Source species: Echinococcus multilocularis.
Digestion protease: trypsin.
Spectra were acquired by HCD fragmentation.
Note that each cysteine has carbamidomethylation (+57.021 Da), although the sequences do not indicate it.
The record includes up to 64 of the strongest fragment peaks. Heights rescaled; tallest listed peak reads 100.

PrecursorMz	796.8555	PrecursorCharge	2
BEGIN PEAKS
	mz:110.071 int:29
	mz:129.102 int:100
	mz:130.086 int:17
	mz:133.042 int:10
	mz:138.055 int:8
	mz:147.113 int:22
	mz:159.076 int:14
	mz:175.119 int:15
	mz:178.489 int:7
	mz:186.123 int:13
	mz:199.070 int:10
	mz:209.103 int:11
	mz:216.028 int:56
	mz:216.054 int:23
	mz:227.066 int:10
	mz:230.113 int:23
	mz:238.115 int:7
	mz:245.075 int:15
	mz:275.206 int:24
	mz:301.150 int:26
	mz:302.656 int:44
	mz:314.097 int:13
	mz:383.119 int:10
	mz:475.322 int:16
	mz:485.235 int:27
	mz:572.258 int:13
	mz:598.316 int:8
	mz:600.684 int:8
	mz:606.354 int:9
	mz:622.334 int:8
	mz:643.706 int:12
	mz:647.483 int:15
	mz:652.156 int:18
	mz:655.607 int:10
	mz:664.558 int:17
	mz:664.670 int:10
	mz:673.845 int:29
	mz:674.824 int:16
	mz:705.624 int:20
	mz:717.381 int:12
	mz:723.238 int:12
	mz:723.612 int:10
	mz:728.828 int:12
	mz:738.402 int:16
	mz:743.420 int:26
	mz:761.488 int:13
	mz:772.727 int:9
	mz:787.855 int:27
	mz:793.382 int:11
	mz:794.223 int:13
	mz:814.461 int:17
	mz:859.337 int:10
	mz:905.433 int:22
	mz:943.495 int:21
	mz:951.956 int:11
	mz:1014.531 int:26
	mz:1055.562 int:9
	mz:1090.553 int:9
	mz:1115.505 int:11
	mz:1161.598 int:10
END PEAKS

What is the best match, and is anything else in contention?
EDSSCAEAHMTVKK
Confidence: confident
Could also be: nothing close

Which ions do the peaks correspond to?
147.113: y1
275.206: y2
475.322: y4
606.354: y5
743.420: y6
814.461: y7
943.495: y8
1014.531: y9
674.824: y12++
245.075: b2
129.102: y1-H2O
130.086: y1-NH3
227.066: b2-H2O
314.097: b3-H2O
787.855: precursor-H2O++
110.071: immonium H
133.042: immonium C(cam)